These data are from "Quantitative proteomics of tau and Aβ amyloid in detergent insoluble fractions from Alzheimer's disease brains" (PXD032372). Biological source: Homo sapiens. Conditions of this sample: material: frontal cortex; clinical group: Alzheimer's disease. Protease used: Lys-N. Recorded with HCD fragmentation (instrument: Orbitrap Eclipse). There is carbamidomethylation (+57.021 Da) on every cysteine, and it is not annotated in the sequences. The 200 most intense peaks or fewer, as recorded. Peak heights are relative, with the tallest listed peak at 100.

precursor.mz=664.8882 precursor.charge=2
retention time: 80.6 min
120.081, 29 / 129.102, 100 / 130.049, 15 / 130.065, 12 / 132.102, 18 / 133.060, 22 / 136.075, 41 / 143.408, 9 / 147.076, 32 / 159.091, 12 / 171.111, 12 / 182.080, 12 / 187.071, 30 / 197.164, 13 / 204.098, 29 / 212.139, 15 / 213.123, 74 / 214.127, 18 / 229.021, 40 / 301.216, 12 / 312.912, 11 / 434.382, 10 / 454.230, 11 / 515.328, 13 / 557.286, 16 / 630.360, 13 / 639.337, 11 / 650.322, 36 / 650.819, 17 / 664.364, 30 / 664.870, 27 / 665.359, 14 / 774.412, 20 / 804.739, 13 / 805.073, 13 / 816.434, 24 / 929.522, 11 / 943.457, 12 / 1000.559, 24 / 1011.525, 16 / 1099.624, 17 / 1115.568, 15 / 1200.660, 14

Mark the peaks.
| m/z | ion |
|---|---|
| 132.102 | y(1) |
| 515.328 | y(4) |
| 630.360 | y(5) |
| 816.434 | y(6) |
| 929.522 | y(7) |
| 1000.559 | y(8) |
| 1099.624 | y(9) |
| 1200.660 | y(10) |
| 212.139 | b(2)-H2O |
| 213.123 | b(2)-NH3 |
| 159.091 | W immonium |
| 214.127 | b(2)-NH3 13C |

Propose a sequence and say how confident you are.
- KTVALWDLRNL [99%]

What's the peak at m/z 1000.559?
Peak at m/z 1000.559, assigned y(8): the last 8 residues (ALWDLRNL), charge 1+.

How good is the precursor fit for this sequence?
The calculated m/z is 664.8879, so the error is +0.5 ppm.

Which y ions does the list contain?
y1, y4, y5, y6, y7, y8, y9 and y10.

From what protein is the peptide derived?
Histone-binding protein RBBP4 (RBBP4, Q09028), residues 296 to 306; it is shared, with other genes numbering 1.